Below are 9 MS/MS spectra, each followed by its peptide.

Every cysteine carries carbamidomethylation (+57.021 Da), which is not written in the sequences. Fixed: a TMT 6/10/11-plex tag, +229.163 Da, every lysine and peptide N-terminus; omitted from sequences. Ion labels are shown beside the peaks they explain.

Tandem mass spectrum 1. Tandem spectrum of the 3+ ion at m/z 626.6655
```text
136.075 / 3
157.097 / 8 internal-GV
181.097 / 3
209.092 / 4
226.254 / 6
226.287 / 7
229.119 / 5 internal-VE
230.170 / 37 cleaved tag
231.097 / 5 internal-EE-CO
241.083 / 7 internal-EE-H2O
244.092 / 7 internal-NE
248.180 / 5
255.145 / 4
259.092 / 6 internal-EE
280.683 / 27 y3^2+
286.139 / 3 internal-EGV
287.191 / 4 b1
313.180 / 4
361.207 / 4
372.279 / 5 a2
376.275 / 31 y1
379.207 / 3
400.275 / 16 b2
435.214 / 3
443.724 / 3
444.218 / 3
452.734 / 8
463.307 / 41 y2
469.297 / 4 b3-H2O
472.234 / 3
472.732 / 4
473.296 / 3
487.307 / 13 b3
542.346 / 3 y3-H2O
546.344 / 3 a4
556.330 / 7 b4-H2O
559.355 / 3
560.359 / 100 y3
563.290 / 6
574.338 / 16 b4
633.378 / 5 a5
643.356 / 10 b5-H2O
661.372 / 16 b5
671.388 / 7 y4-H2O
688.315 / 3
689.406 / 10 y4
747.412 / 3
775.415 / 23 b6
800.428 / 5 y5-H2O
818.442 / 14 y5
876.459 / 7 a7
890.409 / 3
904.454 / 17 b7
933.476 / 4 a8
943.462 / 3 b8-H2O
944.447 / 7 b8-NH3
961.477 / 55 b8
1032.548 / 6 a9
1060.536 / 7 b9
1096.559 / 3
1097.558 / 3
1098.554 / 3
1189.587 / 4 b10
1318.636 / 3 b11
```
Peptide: GISSSNEGVEEPSK
Certainty: firm, 99%
Modifications: only the fixed ones | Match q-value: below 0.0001 | From protein: CDKN2A-interacting protein (CDKN2AIP, Q9NXV6)

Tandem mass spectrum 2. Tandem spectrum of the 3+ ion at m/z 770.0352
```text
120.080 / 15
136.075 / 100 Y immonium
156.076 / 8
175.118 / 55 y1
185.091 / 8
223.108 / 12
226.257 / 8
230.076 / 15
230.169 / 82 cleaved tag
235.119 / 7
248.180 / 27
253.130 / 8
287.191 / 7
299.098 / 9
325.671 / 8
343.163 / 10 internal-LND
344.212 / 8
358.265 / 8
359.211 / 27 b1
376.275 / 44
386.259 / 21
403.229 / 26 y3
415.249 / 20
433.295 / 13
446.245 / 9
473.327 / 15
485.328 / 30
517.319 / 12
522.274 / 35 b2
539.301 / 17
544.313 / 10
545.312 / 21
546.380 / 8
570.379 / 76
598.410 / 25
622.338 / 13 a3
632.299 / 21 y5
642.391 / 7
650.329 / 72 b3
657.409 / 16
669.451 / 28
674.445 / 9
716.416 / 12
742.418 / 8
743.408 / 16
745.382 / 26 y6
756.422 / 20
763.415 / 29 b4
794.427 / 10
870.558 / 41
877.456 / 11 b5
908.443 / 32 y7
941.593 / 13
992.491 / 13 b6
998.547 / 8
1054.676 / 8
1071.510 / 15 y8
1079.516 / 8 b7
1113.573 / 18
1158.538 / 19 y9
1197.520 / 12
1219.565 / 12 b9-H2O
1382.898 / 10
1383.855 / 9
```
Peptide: EYQLNDSASYYLNDLDR
Certainty: firm, 99%
Modifications: only the fixed ones | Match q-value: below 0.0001 | From protein: Guanine nucleotide-binding protein G(i) subunit alpha-3 (GNAI3, P08754)

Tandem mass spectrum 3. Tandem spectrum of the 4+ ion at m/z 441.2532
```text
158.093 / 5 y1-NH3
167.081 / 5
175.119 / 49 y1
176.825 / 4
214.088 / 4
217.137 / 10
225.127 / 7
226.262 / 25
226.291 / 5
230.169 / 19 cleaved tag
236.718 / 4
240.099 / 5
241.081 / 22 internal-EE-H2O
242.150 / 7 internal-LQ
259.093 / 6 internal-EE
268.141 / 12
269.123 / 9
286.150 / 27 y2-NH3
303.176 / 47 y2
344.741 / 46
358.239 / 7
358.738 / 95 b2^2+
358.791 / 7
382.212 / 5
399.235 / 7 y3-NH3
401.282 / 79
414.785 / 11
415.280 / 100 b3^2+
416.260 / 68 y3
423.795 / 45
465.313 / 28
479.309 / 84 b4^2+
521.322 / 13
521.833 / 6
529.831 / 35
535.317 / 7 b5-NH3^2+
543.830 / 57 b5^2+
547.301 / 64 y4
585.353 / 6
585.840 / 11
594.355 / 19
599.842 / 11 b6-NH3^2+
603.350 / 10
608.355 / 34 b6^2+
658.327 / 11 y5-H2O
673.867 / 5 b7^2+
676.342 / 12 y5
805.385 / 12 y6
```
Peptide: EKLQEEMLQR
Certainty: firm, 99%
Modifications: only the fixed ones | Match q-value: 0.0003 | From protein: Vimentin (VIM, P08670)

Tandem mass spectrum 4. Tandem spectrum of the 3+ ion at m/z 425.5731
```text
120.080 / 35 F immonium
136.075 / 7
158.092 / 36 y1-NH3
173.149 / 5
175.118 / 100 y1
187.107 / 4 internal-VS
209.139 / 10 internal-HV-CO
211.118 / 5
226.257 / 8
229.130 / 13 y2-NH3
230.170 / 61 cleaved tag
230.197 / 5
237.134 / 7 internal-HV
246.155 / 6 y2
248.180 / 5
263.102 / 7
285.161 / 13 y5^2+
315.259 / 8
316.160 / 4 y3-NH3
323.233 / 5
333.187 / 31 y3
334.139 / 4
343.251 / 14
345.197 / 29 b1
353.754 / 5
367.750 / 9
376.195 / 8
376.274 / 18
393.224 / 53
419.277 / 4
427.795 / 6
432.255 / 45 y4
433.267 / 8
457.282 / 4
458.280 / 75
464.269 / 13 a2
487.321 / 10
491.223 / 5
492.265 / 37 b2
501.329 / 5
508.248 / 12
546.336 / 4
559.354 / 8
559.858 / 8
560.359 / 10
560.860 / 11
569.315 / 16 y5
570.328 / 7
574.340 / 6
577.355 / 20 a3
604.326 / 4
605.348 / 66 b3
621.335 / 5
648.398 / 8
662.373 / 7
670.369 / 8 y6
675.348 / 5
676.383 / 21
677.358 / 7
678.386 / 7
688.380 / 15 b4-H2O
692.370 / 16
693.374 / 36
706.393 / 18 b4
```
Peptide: DFLTHVSAR
Certainty: firm, 99%
Modifications: only the fixed ones | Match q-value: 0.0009 | From protein: Phosphoribosylformylglycinamidine synthase (PFAS, O15067)

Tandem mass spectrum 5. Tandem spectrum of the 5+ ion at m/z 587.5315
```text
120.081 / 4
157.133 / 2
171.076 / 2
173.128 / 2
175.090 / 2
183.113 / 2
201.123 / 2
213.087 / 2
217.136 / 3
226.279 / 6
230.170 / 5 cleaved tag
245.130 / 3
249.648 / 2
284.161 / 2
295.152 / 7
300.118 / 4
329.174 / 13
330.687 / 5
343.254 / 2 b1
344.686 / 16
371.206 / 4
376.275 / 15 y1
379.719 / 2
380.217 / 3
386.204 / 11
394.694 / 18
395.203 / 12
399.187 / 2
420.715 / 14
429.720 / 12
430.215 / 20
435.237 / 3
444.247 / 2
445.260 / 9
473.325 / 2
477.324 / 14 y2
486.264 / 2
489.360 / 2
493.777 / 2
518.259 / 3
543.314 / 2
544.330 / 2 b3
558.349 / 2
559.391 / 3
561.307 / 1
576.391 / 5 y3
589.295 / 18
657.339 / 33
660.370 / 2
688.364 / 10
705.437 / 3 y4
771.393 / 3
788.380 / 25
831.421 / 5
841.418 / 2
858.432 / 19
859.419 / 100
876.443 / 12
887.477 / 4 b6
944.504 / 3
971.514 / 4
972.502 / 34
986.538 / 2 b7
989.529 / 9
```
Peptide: LNSNTQVVLLSATM[Oxidation]PSDVLEVTK
Certainty: good, 90%
Modifications: oxidation on M14 | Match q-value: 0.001 | From protein: Eukaryotic initiation factor 4A-I (EIF4A1, P60842)

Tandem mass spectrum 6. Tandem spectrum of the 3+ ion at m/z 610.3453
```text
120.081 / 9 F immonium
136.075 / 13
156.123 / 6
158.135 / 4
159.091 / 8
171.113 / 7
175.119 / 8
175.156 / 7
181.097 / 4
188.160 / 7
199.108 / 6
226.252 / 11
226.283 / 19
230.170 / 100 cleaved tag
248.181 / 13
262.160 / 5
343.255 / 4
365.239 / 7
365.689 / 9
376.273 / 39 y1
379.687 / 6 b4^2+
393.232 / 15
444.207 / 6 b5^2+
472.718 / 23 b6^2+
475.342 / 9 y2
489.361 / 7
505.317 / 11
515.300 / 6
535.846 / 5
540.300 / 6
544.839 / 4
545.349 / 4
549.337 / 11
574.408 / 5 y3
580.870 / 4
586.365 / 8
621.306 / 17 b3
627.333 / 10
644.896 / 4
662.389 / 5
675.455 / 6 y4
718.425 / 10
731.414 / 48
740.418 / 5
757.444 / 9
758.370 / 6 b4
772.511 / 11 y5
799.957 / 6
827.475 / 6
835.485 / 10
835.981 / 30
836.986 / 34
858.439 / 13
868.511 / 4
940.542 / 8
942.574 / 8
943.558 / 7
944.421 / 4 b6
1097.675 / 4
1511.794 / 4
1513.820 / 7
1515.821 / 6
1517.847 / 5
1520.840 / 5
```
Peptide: FEDHEGLPTVVK
Certainty: firm, 99%
Modifications: only the fixed ones | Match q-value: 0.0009 | From protein: Cysteine--tRNA ligase, cytoplasmic (CARS1, P49589)

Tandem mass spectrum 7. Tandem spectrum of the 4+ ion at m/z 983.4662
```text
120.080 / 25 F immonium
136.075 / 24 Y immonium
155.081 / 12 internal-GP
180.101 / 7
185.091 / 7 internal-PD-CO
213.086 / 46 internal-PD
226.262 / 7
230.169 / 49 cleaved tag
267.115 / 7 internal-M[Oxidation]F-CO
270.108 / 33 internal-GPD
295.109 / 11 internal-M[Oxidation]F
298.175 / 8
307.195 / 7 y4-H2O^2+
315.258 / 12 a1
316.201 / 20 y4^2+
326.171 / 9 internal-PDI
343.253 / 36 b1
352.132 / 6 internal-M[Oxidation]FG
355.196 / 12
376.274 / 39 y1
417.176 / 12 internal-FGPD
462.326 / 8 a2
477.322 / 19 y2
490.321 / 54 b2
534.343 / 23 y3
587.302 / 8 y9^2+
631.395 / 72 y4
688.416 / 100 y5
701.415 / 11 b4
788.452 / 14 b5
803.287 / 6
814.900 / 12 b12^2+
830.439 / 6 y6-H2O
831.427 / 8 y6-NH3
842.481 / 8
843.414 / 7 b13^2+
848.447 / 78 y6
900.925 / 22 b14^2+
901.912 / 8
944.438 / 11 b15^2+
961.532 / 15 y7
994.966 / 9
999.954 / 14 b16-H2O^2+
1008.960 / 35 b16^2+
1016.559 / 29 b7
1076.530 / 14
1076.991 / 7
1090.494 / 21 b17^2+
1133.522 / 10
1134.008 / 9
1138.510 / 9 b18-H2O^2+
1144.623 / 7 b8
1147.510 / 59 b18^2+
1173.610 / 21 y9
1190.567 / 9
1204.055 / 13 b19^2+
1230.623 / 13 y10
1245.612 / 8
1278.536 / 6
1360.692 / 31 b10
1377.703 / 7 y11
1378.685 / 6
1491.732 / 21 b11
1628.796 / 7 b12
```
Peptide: LFPNSLDQTDMHGDSEYNIM[Oxidation]FGPDICGPGTK
Certainty: firm, 99%
Modifications: oxidation on M20 | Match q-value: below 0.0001 | From protein: Calreticulin (CALR, P27797)

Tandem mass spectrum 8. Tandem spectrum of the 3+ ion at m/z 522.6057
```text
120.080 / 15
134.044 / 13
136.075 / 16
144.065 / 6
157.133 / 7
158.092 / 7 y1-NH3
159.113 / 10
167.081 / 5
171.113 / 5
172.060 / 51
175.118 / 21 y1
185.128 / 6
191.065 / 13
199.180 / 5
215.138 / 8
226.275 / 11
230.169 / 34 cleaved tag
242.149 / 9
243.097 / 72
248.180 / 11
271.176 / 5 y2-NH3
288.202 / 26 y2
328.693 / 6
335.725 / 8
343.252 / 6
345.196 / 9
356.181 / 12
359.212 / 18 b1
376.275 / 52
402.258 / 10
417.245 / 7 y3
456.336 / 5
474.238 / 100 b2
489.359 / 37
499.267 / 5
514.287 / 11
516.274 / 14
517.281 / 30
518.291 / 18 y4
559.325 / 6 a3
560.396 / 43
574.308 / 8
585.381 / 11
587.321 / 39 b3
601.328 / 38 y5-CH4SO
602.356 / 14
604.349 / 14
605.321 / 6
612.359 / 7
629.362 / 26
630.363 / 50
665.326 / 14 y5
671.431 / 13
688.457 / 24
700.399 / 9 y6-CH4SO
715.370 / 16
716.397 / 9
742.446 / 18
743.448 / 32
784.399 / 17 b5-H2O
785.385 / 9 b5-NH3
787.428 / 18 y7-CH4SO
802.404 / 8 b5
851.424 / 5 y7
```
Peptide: EDIQSVM[Oxidation]TEIR
Certainty: firm, 99%
Modifications: oxidation on M7 | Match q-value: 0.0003 | From protein: Coatomer subunit beta (COPB1, P53618)

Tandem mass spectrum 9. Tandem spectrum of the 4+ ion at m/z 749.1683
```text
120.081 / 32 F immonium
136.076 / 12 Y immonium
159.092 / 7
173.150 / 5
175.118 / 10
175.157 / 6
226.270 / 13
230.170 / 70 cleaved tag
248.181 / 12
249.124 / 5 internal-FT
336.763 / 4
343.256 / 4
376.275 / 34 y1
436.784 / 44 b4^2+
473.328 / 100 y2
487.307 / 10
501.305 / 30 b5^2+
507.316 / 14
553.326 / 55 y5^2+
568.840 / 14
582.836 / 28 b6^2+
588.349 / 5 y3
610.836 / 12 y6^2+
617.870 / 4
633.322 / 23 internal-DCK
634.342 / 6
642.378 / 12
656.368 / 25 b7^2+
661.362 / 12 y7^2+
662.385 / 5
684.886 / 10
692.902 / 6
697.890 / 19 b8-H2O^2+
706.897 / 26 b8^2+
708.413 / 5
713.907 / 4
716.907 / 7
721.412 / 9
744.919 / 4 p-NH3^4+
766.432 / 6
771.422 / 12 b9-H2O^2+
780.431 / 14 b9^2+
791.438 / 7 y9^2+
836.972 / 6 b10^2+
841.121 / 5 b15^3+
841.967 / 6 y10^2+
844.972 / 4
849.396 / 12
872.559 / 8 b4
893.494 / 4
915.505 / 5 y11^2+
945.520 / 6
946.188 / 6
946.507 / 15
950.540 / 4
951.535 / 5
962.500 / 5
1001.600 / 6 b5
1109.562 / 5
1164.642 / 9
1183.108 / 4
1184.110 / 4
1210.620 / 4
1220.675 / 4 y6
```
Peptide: KIGDEYFTFITDCKDPK
Certainty: firm, 99%
Modifications: only the fixed ones | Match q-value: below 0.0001 | From protein: T-complex protein 1 subunit gamma (CCT3, P49368)

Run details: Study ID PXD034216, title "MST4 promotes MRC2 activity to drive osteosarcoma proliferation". The sample analysed here came from Homo sapiens. Recorded for this sample: strain: SaOS-2; material: osteosarcoma cells; tmt mix: MST4 overexpression and empty vector control, three replicates each. The peptides result from digestion with trypsin. Precursors were fragmented using HCD; instrument: Orbitrap Fusion.